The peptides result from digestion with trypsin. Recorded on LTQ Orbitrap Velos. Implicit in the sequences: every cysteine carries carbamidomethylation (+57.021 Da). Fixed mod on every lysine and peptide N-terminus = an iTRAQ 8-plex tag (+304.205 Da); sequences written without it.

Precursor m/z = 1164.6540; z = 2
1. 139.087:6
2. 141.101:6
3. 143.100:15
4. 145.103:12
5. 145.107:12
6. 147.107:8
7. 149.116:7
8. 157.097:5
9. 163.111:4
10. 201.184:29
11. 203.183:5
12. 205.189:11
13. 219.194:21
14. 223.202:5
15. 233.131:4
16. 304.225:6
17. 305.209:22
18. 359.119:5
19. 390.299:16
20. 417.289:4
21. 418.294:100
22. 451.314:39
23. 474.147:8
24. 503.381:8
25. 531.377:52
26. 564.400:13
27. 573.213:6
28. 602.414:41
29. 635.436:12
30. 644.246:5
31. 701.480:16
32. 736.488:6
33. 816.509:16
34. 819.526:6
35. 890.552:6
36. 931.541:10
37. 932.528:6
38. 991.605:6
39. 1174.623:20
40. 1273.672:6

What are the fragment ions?
305.209,whole tag
359.119,int. DDQ
390.299,a1
418.294,b1
451.314,y1
474.147,int. DDQD
503.381,a2
531.377,b2
564.400,y2
602.414,b3
635.436,y3
701.480,b4
736.488,y4
816.509,b5
890.552,y6-CH4SO
931.541,b6
991.605,y7-CH4SO
1174.623,b8
1273.672,b9

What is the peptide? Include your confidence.
LIAVDDQDVTAM(ox)TAIK
Match confidence: 99%

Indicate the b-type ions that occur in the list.
b1, b2, b3, b4, b5, b6, b8 and b9.